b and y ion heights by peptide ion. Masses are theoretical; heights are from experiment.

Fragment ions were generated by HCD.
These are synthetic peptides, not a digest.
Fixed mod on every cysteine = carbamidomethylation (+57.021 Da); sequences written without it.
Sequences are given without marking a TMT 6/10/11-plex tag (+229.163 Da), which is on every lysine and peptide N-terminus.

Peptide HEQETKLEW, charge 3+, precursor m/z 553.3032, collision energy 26
205.097 (22) (y1) | 248.639 (2) (b2^2+) | 312.669 (20) (b3^2+) | 334.140 (4) (y2)
367.229 (11) (b1) | 377.190 (28) (b4^2+) | 427.714 (13) (b5^2+) | 447.224 (3) (y3)
496.272 (12) (b2) | 606.343 (89) (b6^2+) | 624.330 (6) (b3) | 662.885 (83) (b7^2+)
727.406 (100) (b8^2+) | 753.373 (6) (b4) | 804.482 (14) (y4) | 905.529 (17) (y5)
1034.572 (12) (y6)

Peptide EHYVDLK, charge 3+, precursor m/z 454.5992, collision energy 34
248.639 (24) (b2^2+) | 330.171 (27) (b3^2+) | 359.213 (21) (b1) | 376.276 (37) (y1)
379.705 (4) (b4^2+) | 437.219 (21) (b5^2+) | 489.360 (37) (y2) | 496.272 (100) (b2)
604.387 (44) (y3) | 659.335 (12) (b3) | 703.455 (11) (y4) | 873.430 (2) (b5)

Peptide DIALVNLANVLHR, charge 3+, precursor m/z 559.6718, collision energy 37
175.119 (15) (y1) | 312.178 (9) (y2) | 319.690 (2) (y5^2+) | 345.197 (4) (b1)
355.209 (3) (y6^2+) | 411.751 (2) (y7^2+) | 425.262 (17) (y3) | 458.281 (11) (b2)
468.772 (1) (y8^2+) | 524.330 (11) (y4) | 529.318 (59) (b3) | 638.373 (42) (y5)
642.402 (100) (b4) | 709.410 (49) (y6) | 741.471 (33) (b5) | 822.494 (14) (y7)
855.514 (40) (b6) | 936.537 (22) (y8) | 968.598 (2) (b7) | 1035.606 (3) (y9)
1039.635 (1) (b8)